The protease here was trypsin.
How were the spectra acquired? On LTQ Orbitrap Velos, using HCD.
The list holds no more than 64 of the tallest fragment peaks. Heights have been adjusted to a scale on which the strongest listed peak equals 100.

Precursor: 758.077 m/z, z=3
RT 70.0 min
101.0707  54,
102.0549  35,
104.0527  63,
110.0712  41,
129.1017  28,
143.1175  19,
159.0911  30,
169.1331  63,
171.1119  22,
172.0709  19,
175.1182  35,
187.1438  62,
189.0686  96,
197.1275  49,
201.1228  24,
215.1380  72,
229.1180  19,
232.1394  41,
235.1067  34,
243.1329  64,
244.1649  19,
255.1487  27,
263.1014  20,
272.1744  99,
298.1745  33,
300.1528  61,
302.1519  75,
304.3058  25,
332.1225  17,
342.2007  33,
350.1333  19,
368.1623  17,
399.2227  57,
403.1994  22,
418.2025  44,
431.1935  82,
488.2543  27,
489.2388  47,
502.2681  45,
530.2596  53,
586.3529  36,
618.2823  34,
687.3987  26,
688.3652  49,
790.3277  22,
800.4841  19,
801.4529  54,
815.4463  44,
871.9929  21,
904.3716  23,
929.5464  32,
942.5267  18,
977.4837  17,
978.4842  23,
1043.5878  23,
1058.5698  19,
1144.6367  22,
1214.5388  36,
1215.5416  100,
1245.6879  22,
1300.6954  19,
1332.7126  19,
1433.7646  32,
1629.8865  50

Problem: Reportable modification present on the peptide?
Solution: The answer is no.

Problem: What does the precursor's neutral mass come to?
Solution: That works out to 2271.209 Da: (m/z − 1.00728) × 3.

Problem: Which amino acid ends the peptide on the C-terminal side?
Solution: It is arginine (R).

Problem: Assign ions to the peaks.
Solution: 175.1182 -> y1 +R, 232.1394 -> y2 +G, 488.2543 -> y4 +QQ, 688.3652 -> y6 +TV, 801.4529 -> y7 +I, 929.5464 -> y8 +K, 1043.5878 -> y9 +N, 1144.6367 -> y10 +T, 1245.6879 -> y11 +T, 1332.7126 -> y12 +S, 1433.7646 -> y13 +T, 1629.8865 -> y15 +PV, 815.4463 -> y15++, 871.9929 -> y16++ +I, 189.0686 -> b2 +MG, 302.1519 -> b3 +L, 431.1935 -> b4 +E, 530.2596 -> b5 +V, 403.1994 -> a4, 502.2681 -> a5, 298.1745 -> int(PVT), 300.1528 -> int(GLE), 342.2007 -> int(LEV), 399.2227 -> int(GLEV), 101.0707 -> imm. Q, 102.0549 -> imm. E, 104.0527 -> imm. M

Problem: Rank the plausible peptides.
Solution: MGLEVIPVTSTTNKITVQQGR
Estimated confidence: 0.99
Runners-up: none in contention

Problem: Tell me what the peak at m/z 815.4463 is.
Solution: The ion observed at m/z 815.4463 is y15++. It represents the last 15 residues (PVTSTTNKITVQQGR), charge 2+.

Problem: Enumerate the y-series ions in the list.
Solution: y1, y2, y4, y6, y7, y8, y9, y10, y11, y12, y13, y15 and y16.